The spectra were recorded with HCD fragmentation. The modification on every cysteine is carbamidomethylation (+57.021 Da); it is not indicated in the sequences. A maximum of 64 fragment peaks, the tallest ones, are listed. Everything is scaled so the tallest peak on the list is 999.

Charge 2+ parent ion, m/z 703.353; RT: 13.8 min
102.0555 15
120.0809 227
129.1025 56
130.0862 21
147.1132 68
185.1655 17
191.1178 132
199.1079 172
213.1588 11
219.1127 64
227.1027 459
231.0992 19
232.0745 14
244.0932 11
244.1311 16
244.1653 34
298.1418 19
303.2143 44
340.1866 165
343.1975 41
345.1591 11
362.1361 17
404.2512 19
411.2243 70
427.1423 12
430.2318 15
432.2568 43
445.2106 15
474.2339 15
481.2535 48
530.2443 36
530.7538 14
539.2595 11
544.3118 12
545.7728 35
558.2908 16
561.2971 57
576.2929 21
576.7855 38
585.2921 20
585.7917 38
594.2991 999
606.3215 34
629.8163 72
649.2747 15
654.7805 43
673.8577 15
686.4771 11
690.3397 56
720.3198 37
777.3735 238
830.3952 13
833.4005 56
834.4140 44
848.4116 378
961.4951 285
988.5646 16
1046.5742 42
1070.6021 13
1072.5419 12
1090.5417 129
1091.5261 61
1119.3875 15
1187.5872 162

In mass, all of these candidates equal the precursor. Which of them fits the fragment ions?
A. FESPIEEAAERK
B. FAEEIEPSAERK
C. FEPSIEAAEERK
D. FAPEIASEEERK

Answer: D (FAPEIASEEERK). Matches among the b and y ions: 4 for A, 7 for B, 5 for C and 17 for D.

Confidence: very high, 99%
Assignments:
102.06  imm. E
120.08  imm. F
129.10  y1-H2O
130.09  y1-NH3
147.11  y1
191.12  a2
199.11  internal-PE-CO
219.11  b2
227.10  internal-PE
298.14  internal-APE
303.21  y2
340.19  internal-PEI
411.22  internal-APEI
432.26  y3
445.21  b4
481.25  y8(2+)
545.77  y9(2+)
558.29  b5
561.30  y4
585.29  y10-H2O(2+)
585.79  y10-NH3(2+)
594.30  y10(2+)
629.82  y11(2+)
690.34  y5
777.37  y6
830.40  y7-H2O
848.41  y7
961.50  y8
1090.54  y9
1187.59  y10